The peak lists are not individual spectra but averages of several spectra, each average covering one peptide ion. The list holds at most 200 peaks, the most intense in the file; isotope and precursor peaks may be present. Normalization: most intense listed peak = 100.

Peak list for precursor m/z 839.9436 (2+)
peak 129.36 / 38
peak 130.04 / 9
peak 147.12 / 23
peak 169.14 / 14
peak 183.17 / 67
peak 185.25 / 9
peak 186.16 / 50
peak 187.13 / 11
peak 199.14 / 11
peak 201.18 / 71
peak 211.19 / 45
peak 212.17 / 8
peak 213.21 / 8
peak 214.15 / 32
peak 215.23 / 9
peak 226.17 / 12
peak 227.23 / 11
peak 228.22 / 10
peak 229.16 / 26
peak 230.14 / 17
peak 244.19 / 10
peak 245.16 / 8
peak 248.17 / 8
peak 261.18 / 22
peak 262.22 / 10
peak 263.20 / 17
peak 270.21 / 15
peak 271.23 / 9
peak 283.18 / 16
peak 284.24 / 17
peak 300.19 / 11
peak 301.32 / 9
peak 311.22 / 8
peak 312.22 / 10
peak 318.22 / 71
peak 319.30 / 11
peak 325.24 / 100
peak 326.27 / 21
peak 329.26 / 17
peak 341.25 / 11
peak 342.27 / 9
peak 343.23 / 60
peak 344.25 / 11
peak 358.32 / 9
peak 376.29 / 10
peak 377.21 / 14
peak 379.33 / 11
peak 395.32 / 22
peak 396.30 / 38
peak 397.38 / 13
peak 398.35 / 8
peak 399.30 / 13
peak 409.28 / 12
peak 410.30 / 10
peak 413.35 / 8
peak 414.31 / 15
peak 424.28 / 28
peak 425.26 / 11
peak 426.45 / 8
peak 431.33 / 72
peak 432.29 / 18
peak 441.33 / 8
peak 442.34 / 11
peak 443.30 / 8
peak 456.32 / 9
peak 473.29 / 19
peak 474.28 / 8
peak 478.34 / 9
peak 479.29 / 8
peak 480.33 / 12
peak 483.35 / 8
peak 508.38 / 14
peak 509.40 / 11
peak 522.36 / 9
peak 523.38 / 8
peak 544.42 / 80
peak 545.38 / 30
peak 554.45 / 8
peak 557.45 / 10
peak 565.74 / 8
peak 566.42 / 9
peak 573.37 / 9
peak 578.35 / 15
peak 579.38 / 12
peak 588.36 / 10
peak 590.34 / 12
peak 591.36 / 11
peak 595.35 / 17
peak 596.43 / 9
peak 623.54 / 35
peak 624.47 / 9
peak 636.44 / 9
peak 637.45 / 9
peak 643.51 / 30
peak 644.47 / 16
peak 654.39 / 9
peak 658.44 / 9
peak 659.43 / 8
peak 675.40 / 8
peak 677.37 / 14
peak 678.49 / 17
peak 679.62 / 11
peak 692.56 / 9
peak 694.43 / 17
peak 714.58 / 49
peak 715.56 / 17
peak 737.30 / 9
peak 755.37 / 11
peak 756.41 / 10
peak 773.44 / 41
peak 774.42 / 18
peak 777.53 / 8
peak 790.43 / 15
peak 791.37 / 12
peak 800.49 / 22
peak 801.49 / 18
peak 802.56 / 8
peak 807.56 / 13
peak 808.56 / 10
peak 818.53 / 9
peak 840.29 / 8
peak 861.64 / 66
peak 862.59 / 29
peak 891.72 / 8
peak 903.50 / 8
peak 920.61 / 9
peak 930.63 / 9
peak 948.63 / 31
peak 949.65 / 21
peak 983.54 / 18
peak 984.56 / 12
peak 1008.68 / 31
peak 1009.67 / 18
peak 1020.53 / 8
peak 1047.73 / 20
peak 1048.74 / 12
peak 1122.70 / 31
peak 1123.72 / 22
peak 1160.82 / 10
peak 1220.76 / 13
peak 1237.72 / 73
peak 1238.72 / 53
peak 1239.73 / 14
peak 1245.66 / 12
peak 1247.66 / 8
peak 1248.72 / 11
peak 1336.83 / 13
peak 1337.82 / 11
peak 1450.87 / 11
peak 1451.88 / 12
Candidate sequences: {"EVNVDNFFAVLLGNK": 0.99}
Chemical formula: C77H119N19O23 | Calculated monoisotopic mass: 1677.8726 Da | Bonds covered: 13 of 14
Fragment annotation: y1 (147.12); y2 (261.18); y3 (318.22); y4 (431.33); y5 (544.42); y6 (643.51); y7 (714.58); y8 (861.64); y9 (1008.68); y10 (1122.70); y11 (1237.72); y12 (1336.83); y13 (1450.87); b2 (229.16); b3 (343.23); b4 (442.34); b5 (557.45); b7 (818.53); b11 (1248.72); y2-NH3 (244.19); y3-H2O (300.19); y4-H2O (413.35); b2-H2O (211.19); b3-H2O (325.24); b4-H2O (424.28); b6-NH3 (654.39); a2 (201.18); a4 or y4-NH3 (414.31); y4 isotope (432.29); y5 isotope (545.38); y6 isotope (644.47); y7 isotope (715.56); y8 isotope (862.59); y9 isotope (1009.67); y10 isotope (1123.72); y11 isotope (1238.72); y12 isotope (1337.82); y13 isotope (1451.88)

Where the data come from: Sample from Zea mays. MS2 fragmentation method: HCD. Fragment tolerance: 0.5 m/z.